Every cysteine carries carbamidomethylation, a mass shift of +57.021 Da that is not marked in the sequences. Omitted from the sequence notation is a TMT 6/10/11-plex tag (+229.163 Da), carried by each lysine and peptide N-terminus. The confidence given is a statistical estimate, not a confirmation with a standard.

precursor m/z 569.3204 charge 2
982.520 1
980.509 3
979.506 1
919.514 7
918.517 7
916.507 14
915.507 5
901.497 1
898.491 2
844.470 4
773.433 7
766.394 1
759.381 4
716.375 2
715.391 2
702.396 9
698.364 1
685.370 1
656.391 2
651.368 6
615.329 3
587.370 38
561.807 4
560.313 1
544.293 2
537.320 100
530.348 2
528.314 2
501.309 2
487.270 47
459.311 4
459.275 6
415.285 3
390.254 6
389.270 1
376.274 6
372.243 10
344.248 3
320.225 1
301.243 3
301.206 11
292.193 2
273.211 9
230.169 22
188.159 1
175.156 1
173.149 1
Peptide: AAN(deam)GAM(ox)K - almost certain
Modifications: deamidation on N3 and oxidation on M6
Calculated mass: 1136.6265 Da
Mass error: -0.3 ppm
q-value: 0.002
Neutral mass: 1136.626 Da
Residues whose order the peaks leave open: none
Fragment matches: y1 at 376.274, y4 at 651.368, y5 at 766.394, b1 at 301.206, b2 at 372.243, b3 at 487.270, b4 at 544.293, b5 at 615.329, y2-CH4SO at 459.311, y3-CH4SO at 530.348, y4-CH4SO at 587.370, y5-CH4SO at 702.396, y6-CH4SO at 773.433, b6-CH4SO at 698.364, a1 at 273.211, a2 at 344.248, a3 at 459.275, prec-CH4SO++ at 537.320, prec-H2O++ at 560.313, cleaved tag at 230.169

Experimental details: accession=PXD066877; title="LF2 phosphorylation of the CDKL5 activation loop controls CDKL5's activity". Material from Chlamydomonas reinhardtii was analysed. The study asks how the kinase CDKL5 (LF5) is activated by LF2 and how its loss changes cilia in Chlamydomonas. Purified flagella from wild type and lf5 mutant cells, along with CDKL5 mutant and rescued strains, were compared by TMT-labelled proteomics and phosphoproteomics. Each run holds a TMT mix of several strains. Recorded for this sample: method: TMT 6-plex, Q Exactive Plus. The proteins were cleaved with trypsin. How were the ions fragmented? By HCD.